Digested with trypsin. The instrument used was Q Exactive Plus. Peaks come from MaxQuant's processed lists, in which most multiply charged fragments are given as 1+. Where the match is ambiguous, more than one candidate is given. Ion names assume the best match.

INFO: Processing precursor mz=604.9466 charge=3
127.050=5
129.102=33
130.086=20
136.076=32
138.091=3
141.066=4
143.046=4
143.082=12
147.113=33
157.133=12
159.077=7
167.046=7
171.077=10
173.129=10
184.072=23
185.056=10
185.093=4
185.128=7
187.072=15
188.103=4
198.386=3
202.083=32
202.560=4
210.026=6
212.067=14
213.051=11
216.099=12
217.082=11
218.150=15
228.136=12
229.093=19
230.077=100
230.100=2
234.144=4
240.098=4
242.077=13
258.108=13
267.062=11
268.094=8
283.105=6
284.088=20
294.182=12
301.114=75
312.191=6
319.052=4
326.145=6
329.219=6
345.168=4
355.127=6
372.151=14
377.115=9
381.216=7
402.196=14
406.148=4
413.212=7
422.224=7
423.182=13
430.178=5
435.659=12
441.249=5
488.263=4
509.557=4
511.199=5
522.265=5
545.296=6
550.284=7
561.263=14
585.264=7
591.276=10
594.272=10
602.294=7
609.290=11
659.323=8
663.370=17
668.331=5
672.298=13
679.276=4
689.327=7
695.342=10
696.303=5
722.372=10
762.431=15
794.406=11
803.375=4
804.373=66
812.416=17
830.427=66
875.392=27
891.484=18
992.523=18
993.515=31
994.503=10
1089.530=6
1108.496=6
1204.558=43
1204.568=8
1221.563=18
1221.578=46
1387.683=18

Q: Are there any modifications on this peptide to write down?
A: No reportable modification.

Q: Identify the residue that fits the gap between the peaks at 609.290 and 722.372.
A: The two peaks differ by 113.082; this matches leucine or isoleucine (L/I), residue mass 113.084.

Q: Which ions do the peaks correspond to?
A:
* 129.102 = y1-H2O+
* 130.086 = y1-NH3+
* 136.076 = imm. Y
* 147.113 = y1+
* 188.103 = b3-H2O++
* 218.150 = y2+
* 345.168 = y6++
* 522.265 = b4+
* 561.263 = y5+
* 591.276 = b5-H2O+
* 594.272 = y11-NH3++
* 609.290 = b5+
* 672.298 = y6-NH3+
* 689.327 = y6+
* 722.372 = b6+
* 875.392 = y8+
* 1204.558 = y11+

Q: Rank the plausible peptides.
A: KYTESISEGEQNNDAK, almost certain

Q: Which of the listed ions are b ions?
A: b4, b5 and b6.

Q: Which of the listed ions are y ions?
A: y1, y2, y5, y6, y8 and y11.